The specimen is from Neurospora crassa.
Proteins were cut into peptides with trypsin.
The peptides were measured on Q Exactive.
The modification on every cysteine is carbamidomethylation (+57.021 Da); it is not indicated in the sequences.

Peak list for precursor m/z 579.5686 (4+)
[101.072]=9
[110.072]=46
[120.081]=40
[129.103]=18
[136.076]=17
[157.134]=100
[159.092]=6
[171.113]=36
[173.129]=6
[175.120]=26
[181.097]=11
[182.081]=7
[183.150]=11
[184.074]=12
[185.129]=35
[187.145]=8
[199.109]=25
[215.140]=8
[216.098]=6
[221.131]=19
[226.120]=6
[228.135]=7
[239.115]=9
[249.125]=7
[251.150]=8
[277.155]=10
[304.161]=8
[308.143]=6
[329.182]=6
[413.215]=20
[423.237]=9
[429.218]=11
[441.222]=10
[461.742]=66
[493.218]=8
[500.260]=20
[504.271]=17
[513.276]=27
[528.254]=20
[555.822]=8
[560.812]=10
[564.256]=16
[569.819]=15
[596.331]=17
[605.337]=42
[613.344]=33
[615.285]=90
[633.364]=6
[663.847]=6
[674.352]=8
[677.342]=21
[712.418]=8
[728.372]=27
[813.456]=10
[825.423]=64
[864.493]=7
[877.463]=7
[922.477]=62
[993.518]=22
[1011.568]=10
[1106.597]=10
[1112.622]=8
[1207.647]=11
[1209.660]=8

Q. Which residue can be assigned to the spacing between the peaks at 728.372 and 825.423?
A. Observed difference: 97.051. Matching residue: proline (P). Residue mass: 97.053.

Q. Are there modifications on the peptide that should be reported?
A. Nope.

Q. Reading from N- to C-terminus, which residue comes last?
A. Arginine, written R.

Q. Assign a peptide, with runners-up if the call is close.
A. AIPTFTNILHTLAPPISSHER
Confidence: high

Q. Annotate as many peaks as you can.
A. 157.134 (a_2), 615.285 (y_5), 461.742 (y_8++), 825.423 (y_7), 922.477 (y_8), 110.072 (Imm-H), 605.337 (b_11++), 120.081 (Imm-F), 171.113 (internal-PT-CO), 185.129 (b_2), 728.372 (y_6), 175.120 (y_1), 199.109 (internal-PT), 993.518 (y_9), 528.254 (y_4), 413.215 (y_7++), 221.131 (internal-TF-CO), 596.331 (b_11-H2O++), 181.097 (internal-PT-H2O), 1207.647 (y_11), 1106.597 (y_10), 441.222 (y_3), 239.115 (internal-HT), 423.237 (internal-HTLA), 674.352 (internal-PTFTNI), 187.145 (internal-TL-CO), 215.140 (internal-TL), 304.161 (y_2), 1209.660 (b_11), 251.150 (internal-LH), 249.125 (internal-TF), 228.135 (internal-NI), 308.143 (y_5++), 663.847 (y_12-H2O++), 329.182 (internal-TNI), 216.098 (internal-TN)

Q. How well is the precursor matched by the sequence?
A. The theoretical value, m/z 579.5681, yields a relative error of +0.8 ppm.

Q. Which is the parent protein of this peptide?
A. Maintenance of telomere capping protein 1 (NCU02899, Q7SHK5), residues 205 to 225.